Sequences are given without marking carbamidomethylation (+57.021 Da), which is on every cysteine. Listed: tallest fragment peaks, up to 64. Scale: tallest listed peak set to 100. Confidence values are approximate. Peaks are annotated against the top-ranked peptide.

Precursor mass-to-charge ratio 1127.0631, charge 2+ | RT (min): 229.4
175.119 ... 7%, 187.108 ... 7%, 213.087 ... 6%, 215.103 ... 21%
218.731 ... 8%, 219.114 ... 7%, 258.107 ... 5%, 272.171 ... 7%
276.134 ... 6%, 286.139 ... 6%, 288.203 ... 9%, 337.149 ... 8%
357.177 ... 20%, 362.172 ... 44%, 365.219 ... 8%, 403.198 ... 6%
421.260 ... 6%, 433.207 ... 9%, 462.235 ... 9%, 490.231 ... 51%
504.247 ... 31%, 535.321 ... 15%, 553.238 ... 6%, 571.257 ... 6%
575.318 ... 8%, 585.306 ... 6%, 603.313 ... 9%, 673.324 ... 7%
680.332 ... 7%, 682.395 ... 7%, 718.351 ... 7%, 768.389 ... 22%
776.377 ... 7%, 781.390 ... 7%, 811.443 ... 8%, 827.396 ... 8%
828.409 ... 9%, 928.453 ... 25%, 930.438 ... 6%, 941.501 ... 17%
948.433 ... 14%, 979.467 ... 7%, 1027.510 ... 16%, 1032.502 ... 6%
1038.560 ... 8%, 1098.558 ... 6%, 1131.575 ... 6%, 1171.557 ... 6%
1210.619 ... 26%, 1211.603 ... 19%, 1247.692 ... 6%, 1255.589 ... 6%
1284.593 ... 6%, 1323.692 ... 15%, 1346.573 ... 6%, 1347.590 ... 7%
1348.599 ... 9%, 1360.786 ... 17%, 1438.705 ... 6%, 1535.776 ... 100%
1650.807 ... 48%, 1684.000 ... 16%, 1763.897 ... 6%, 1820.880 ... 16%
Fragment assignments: 365.219 (y3), 535.321 (y5), 682.395 (y6), 811.443 (y7), 1038.560 (y9), 1210.619 (y11), 1323.692 (y12), 1438.705 (y13), 1535.776 (y14), 768.389 (y14++), 1650.807 (y15), 1763.897 (y16), 1820.880 (y17), 215.103 (b2), 362.172 (b3), 433.207 (b4), 490.231 (b5), 603.313 (b6), 718.351 (b7), 930.438 (b9), 585.306 (b6-H2O), 187.108 (a2), 462.235 (a5), 575.318 (a6), 213.087 (int. DP), 219.114 (int. FA), 276.134 (int. FAG), 286.139 (int. GID), 357.177 (int. QVE), 504.247 (int. QVEF)
Leading candidate: DVFAGIDPDLGDQVEFGLFAK (confidence 99%)
Modified residues: none
Intensity explained: 64%
Backbone bonds with an ion: 14 of 20
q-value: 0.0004
Precursor neutral mass: 2252.112 Da
Residues the ladder does not order: D1-V2, G11-D12, Q13-V14, G17-L18, F19-K21

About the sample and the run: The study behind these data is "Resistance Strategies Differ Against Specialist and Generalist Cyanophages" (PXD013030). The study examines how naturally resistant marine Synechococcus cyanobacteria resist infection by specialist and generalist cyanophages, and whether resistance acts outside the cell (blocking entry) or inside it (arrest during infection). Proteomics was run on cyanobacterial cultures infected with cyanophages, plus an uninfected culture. Recorded for this sample: organism: Synechococcus; treatment: cyanophage infection. Digestion: trypsin. Setup: Q Exactive, HCD.